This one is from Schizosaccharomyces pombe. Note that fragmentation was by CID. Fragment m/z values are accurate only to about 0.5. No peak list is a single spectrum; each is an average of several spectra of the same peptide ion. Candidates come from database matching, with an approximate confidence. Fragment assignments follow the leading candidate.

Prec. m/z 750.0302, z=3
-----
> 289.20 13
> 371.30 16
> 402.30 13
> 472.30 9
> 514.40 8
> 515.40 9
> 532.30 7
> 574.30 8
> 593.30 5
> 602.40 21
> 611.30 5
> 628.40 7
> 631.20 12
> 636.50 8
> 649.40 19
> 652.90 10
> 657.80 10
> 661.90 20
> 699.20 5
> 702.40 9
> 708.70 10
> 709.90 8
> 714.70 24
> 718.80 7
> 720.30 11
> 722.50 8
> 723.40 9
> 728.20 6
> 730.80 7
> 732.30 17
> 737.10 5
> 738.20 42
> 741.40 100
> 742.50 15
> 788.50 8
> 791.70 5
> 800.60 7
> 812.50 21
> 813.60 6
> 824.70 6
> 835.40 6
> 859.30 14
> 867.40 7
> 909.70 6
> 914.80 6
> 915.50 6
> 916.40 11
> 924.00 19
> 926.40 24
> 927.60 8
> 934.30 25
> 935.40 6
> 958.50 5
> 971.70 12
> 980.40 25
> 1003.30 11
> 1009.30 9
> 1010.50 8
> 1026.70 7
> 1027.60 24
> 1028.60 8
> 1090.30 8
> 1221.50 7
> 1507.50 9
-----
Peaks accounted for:
741.40: y7
980.40: b19^2
934.30: b9
1027.60: y10
926.40: y9
602.40: b12-H2O^2
812.50: y8
661.90: b13^2
924.00: b18^2
371.30: y7^2
742.50: y7 iso1
289.20: y3
402.30: y4
631.20: b6-H2O
971.70: b19-H2O^2
720.30: b7
916.40: b9-H2O
652.90: b13-H2O^2
657.80: y13^2
723.40: y7-H2O
702.40: b7-H2O
515.40: y5
1009.30: b20^2
927.60: y9 iso1
514.40: y10^2
718.80: b14^2
1221.50: b12
867.40: b17^2
800.60: y16^2
532.30: b5-H2O
813.60: y8 iso1
935.40: b9 iso1
835.40: b8
611.30: b12^2
Top candidate: ESGM[Oxidation]EVADVSSITNAPEILGGR [99%]
PTMs: oxidation on M4; Elemental formula: C92H154N26O37S; Explained intensity: 64%; Protein: Bifunctional purine biosynthesis protein ade10 (ade10, O74928); Residues: 39-60; Protein's organism: Schizosaccharomyces pombe; Order not shown by the fragments: E1-V6, S10-I12, P16-E17, G21-R22